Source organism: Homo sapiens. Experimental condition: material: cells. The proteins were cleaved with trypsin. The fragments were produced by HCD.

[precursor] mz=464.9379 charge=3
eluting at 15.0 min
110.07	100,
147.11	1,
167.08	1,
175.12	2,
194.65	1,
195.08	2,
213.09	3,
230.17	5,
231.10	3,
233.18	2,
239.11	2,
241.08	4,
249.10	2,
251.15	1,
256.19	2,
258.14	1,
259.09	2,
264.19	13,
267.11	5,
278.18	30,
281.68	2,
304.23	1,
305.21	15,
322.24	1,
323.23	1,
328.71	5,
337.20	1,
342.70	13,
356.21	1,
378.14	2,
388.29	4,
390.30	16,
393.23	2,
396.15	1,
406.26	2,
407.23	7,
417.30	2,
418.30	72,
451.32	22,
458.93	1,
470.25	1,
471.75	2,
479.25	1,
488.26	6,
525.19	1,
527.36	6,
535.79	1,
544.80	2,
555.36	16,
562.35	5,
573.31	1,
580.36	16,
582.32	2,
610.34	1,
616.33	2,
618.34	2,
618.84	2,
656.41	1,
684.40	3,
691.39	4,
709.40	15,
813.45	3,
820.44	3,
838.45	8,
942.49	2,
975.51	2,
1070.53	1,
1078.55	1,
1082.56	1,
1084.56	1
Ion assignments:
281.68: y2-H2O++
305.21: whole tag
451.32: y1+
458.93: parent-H2O+++
562.35: y2-H2O+
580.36: y2+
656.41: a5+
684.40: b5+
691.39: y3-H2O+
709.40: y3+
813.45: b6+
942.49: b7+
Interpretation: [TMTpro]-GPAPGEEK[TMTpro]
Chance of being right: 0.85
Calculated monoisotopic mass: 1391.7906 Da; Mass error: +0.9 ppm; Share of listed intensity explained: 19%; Protein match: Zinc finger protein 263 (ZNF263, O14978); Species: Homo sapiens; Precursor neutral mass: 1391.792 Da